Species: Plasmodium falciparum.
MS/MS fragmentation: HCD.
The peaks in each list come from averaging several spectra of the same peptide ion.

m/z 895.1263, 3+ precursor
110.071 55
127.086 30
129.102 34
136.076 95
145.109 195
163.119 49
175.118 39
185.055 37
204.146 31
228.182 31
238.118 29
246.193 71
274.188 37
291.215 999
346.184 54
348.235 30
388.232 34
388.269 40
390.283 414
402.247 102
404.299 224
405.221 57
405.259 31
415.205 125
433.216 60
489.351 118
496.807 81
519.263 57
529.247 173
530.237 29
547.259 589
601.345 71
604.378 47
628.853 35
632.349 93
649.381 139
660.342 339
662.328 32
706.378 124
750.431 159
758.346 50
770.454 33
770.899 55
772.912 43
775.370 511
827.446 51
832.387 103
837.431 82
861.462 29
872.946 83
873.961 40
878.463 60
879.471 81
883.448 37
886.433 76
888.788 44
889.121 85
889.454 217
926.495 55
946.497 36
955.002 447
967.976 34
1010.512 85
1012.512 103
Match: [+144.1021]-SNSNIDGPTIEK[+144.1021]EMETC[+57.0215]VVK[+144.1021]
Conf.: very high
Monoisotopic mass: 2682.3570 Da | Intensity explained: 80% | Cleavages seen: 17 of 19 | Order taken from the database: S1-N2, P8-T9
Marked peaks: 145.11 -> intact tag | 204.15 -> a1 | 274.19 -> y1-NH3 | 291.22 -> y1 | 346.18 -> b2 | 390.28 -> y2 | 402.25 -> internal EK[+144.1021] | 405.22 -> a3 | 415.21 -> b3-H2O | 433.22 -> b3 | 489.35 -> y3 | 519.26 -> a4 | 529.25 -> b4-H2O | 530.24 -> b4-NH3 | 547.26 -> b4 | 632.35 -> y4-NH3 | 649.38 -> y4 | 660.34 -> b5 | 662.33 -> internal EK[+144.1021]EM | 706.38 -> y9++ | 750.43 -> y5 | 758.35 -> b6-NH3 | 770.90 -> y10++ | 772.91 -> b12++ | 775.37 -> b6 | 827.45 -> y11++ | 832.39 -> b7 | 837.43 -> b13++ | 861.46 -> y6-H2O | 879.47 -> y6 | 889.12 -> precursor-H2O+++ | 889.45 -> precursor-NH3+++ | 926.50 -> y13++ | 946.50 -> y14-NH3++ | 955.00 -> y14++ | 1010.51 -> y7 | 1012.51 -> y15++